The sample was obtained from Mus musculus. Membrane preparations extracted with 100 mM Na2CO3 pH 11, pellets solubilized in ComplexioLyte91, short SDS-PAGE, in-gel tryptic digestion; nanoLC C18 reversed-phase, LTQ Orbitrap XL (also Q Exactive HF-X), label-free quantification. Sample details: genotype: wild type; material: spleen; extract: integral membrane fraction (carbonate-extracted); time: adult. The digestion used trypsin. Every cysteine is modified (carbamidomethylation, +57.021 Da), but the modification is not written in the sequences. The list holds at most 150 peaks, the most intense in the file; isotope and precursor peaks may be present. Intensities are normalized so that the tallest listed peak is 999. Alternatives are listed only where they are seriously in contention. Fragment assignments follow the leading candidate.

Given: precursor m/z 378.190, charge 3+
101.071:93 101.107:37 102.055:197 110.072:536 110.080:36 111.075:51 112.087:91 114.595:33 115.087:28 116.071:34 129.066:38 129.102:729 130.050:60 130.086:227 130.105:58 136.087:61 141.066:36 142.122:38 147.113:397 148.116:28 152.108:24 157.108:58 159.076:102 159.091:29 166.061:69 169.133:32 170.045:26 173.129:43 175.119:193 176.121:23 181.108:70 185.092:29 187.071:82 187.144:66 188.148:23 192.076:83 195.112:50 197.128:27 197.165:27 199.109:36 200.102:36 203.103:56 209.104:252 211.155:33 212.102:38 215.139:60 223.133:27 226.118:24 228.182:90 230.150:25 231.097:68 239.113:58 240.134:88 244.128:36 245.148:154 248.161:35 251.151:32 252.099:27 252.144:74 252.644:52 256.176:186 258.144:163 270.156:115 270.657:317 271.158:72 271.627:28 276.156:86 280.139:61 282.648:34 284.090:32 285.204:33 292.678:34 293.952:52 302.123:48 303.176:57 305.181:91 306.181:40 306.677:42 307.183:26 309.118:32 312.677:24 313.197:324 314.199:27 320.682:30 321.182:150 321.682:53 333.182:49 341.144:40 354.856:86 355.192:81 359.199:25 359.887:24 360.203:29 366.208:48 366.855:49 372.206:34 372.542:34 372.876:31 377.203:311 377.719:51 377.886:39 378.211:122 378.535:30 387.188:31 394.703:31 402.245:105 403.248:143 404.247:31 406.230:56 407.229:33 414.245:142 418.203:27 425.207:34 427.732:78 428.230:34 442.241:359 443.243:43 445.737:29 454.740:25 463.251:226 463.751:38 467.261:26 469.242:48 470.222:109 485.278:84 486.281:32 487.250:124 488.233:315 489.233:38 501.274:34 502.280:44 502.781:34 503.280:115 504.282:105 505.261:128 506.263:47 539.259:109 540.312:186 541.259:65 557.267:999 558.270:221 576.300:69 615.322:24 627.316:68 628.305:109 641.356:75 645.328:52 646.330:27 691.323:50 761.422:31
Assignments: 147.113 [y1 +K], 276.156 [y2 +E], 505.261 [y4 +QT], 576.300 [y5 +A], 691.323 [y6 +N(deam)], 256.176 [b2 +RV], 313.197 [b3 +G], 442.241 [b4 +E], 557.267 [b5 +N(deam)], 628.305 [b6 +A], 129.102 [y1-H2O], 130.086 [y1-NH3], 258.144 [y2-H2O], 487.250 [y4-H2O], 488.233 [y4-NH3], 244.128 [y4-H2O++], 280.139 [y5-NH3++], 539.259 [b5-H2O], 228.182 [a2], 285.204 [a3], 414.245 [a4], 101.071 [Q immonium], 101.107 [K immonium], 102.055 [E immonium], 112.087 [R-NH3 immonium], 130.105 [y1-H2O M+1], 148.116 [y1 M+1], 314.199 [b3 M+1], 443.243 [b4 M+1], 489.233 [y4-NH3 M+1], 506.263 [y4 M+1], 558.270 [b5 M+1]
Interpretation: RVGEN(deam)AQTEK (prob. 99%)
Formula: C45H77N15O19 | Calculated mass: 1131.5520 Da | Bond coverage: 7 of 9 | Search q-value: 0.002 | Residues whose order the peaks leave open: R1-V2, Q7-T8